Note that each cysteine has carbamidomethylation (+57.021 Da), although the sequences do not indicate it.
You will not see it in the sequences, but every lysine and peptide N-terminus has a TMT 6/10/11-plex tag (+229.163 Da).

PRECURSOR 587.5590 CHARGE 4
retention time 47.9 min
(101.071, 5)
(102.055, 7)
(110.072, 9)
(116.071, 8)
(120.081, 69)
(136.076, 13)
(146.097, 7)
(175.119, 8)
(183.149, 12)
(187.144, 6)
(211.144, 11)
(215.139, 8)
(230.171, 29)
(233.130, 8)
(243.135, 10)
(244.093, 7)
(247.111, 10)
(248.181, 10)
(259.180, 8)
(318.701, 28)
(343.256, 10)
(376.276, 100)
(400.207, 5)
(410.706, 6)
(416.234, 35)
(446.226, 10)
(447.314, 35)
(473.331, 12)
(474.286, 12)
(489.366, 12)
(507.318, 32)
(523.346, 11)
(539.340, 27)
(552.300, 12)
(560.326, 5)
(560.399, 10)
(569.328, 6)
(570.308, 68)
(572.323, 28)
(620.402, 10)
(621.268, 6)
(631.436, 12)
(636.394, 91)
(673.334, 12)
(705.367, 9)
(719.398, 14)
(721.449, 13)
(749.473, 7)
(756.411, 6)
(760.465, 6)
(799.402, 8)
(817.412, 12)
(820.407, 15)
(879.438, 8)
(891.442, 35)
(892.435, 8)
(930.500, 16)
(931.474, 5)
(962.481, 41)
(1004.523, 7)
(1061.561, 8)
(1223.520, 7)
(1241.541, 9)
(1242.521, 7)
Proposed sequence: GEPGPPDCDSPLFLPYK [0.99]
PTMs: only the fixed ones
Share of listed intensity explained: 49%
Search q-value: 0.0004
Taxon: Rattus norvegicus
Observed mass: 2346.207 Da
Annotated peaks: 102.055 imm E, 120.081 imm F, 136.076 imm Y, 183.149 internal-PL-CO, 211.144 internal-PL, 230.171 cleaved tag, 318.701 y3 2+, 376.276 y1, 416.234 b2, 539.340 y2, 552.300 b4-H2O, 570.308 b4, 636.394 y3, 749.473 y4, 879.438 b7, 1223.520 b10-H2O, 1241.541 b10

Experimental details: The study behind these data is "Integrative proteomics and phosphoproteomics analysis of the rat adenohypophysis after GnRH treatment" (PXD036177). In terms of species, the sample is from Rattus norvegicus. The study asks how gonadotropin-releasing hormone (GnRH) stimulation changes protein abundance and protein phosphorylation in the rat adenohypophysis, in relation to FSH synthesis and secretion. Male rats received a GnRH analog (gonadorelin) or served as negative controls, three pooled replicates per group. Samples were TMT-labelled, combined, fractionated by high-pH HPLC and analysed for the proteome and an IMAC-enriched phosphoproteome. Sample details: material: adenohypophysis; multiplexed conditions: negative control and GnRH (gonadorelin) treated. The proteins were cleaved with trypsin. Instrument: Q Exactive HF (fragmentation by HCD).